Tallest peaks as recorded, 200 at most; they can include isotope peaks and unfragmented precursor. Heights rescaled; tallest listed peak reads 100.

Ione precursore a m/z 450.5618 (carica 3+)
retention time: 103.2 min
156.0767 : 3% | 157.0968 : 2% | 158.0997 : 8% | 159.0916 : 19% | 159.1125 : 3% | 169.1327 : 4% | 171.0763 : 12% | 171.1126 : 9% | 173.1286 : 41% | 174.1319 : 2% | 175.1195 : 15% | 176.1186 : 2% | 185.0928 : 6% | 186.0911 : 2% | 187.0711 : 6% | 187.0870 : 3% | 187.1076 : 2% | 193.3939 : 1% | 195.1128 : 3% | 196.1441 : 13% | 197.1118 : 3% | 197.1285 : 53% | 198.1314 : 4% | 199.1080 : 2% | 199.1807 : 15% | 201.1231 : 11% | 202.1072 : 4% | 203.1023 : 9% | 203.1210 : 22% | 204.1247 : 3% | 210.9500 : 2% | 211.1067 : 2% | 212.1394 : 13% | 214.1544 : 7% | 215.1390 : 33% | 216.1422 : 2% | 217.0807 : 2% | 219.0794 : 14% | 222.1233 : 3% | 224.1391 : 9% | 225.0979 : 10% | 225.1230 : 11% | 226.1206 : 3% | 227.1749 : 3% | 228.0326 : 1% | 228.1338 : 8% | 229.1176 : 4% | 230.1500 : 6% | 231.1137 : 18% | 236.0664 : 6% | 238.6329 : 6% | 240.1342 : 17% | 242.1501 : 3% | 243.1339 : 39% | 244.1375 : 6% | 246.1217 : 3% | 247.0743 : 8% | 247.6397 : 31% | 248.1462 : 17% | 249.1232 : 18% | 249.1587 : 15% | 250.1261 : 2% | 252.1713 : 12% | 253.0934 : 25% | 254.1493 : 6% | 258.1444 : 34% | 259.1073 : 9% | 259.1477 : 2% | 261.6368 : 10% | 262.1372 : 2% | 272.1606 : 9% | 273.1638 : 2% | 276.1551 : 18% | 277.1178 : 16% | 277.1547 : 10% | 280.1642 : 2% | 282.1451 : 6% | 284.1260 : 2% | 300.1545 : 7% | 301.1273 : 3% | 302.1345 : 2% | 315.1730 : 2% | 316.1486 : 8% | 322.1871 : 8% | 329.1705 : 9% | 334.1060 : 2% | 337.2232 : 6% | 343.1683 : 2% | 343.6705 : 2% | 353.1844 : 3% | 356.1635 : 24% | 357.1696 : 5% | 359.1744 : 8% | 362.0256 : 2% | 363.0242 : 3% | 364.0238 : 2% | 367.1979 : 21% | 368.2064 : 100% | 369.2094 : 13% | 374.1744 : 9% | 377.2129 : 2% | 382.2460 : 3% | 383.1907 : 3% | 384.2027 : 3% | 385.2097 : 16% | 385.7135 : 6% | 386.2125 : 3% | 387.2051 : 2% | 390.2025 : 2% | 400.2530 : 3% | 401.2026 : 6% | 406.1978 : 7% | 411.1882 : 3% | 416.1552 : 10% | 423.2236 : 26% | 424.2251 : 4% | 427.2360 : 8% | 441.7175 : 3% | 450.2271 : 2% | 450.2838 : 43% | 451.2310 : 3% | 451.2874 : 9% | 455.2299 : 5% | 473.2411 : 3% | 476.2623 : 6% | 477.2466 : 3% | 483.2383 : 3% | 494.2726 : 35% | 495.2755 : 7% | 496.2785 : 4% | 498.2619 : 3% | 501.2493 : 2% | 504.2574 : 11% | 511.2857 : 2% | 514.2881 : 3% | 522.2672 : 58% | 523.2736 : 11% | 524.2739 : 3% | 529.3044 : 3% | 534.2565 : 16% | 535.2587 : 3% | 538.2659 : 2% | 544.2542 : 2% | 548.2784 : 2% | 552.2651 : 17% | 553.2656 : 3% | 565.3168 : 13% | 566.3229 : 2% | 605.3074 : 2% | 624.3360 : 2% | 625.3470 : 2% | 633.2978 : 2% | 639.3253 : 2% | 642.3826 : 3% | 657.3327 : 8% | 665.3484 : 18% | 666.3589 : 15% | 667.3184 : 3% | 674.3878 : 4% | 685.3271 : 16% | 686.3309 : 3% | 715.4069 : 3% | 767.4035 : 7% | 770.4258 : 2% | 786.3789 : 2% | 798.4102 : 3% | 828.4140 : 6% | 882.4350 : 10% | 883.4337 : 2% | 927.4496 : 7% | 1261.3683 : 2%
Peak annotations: 276.1551 y2+; 423.2236 y3+; 552.2651 y4+; 665.3484 y5+; 828.4140 y6+; 483.2383 y7++; 385.2097 b3+; 522.2672 b4+; 261.6368 b4++; 685.3271 b5+; 343.1683 b5++; 798.4102 b6+; 927.4496 b7+; 258.1444 y2-H2O+; 406.1978 y3-NH3+; 534.2565 y4-H2O+; 252.1713 b2-H2O+; 367.1979 b3-H2O+; 504.2574 b4-H2O+; 667.3184 b5-H2O+; 455.2299 b7-H2O++; 494.2726 a4+; 657.3327 a5+; 390.2025 internal-LEF; 416.1552 internal-DHY; 544.2542 internal-KDHY; 553.2656 internal-YLEF; 259.1477 y2-H2O+ iso1; 262.1372 b4++ iso1; 343.6705 b5++ iso1; 386.2125 b3+ iso1; 424.2251 y3+ iso1; 495.2755 a4+ iso1; 496.2785 a4+ iso2; 523.2736 b4+ iso1; 524.2739 b4+ iso2; 535.2587 y4-H2O+ iso1; 686.3309 b5+ iso1
Best hit: (fo)-LKDHYLEFEK (85%); anything else (15%)
PTMs: formylation on the N-terminus | Monoisotopic mass: 1348.6663 Da | Explained intensity: 27% | Bonds covered: 6 of 9 | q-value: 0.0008 | From protein: PH and SEC7 domain-containing protein 3 (Psd3, Q2PFD7) | Protein positions: 958-967 | Taxon: Mus musculus | Neutral mass: 1348.664 Da

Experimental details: Organism of origin: Mus musculus. The study built a mouse with a hemagglutinin (HA) tag inserted specifically into the short dystrophin product Dp71, to follow native Dp71 expression in the brain. Anti-HA pull-downs were used to find Dp71 binding partners in synaptic and glial complexes. The one run deposited comes from the tag-insertion (transgenic) mouse. The digesting enzyme was trypsin. The peptide ions were fragmented by HCD; the mass spectrometer was Q Exactive.